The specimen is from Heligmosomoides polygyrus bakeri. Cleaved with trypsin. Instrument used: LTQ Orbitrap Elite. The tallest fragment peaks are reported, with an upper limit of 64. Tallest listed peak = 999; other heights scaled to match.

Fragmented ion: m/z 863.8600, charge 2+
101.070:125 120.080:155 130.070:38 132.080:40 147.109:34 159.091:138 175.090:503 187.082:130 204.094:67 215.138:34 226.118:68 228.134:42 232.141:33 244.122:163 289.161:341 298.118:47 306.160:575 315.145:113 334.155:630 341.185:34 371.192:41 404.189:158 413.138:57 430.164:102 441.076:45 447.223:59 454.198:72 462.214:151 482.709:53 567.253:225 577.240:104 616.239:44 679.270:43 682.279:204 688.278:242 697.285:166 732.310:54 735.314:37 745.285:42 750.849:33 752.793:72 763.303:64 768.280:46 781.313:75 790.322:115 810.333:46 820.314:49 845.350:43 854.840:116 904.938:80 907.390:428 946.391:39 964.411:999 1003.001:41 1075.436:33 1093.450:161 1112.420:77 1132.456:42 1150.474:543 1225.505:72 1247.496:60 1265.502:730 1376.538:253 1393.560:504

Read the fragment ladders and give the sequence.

The neutral mass is 1725.705 Da for the 2+ precursor at m/z 863.8600.

y ions read from the C-terminal end; the starting point is water plus a proton (19.018):
y2 232.141: +213.123 = perhaps G + R, or N + V (order unknown)
y3 289.161: +57.020 = G
y4 404.189: +115.028 = D
y5 567.253: +163.064 = Y
y6 682.279: +115.026 = D
y7 810.333: +128.054 = Q
y8 907.390: +97.057 = P
y9 964.411: +57.021 = G
y10 1093.450: +129.039 = E
y11 1150.474: +57.024 = G
y12 1265.502: +115.028 = D
y13 1393.560: +128.058 = Q
From the last y ion to the whole peptide (MH+): 333.15 = perhaps F + W (order unknown)

b series from the N-terminal end, starting value H+ (1.007):
b2 334.155: +333.148 = perhaps F + W (order unknown)
b3 462.214: +128.059 = Q
b4 577.240: +115.026 = D
b? 763.303: +186.063 = perhaps W, or A + D, or E + G (order unknown)

These steps get as far as [gap 333.148]QDGEGPQDYDG[gap 213.123], leaving the gaps open.

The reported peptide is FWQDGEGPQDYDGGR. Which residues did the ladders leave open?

FW accounts for the 333.148 gap (calc. 333.148).
GR accounts for the 213.123 gap (calc. 213.123).
Total: 1725.702 Da calculated, 1725.705 Da from the precursor.

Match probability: 0.99
Peak annotations: 101.070 Q immonium | 120.080 F immonium | 159.091 W immonium | 226.118 internal-PQ | 232.141 y2 | 289.161 y3 | 306.160 a2 | 315.145 internal-WQ | 334.155 b2 | 404.189 y4 | 454.198 y8^2 | 462.214 b3 | 482.709 y9^2 | 567.253 y5 | 577.240 b4 | 682.279 y6 | 688.278 y13-18^2 | 697.285 y13^2 | 735.314 a6 | 763.303 b6 | 781.313 y14-18^2 | 790.322 y14^2 | 810.333 y7 | 907.390 y8 | 964.411 y9 | 1075.436 y10-18 | 1093.450 y10 | 1132.456 y11-18 | 1150.474 y11 | 1247.496 y12-18 | 1265.502 y12 | 1376.538 y13-17 | 1393.560 y13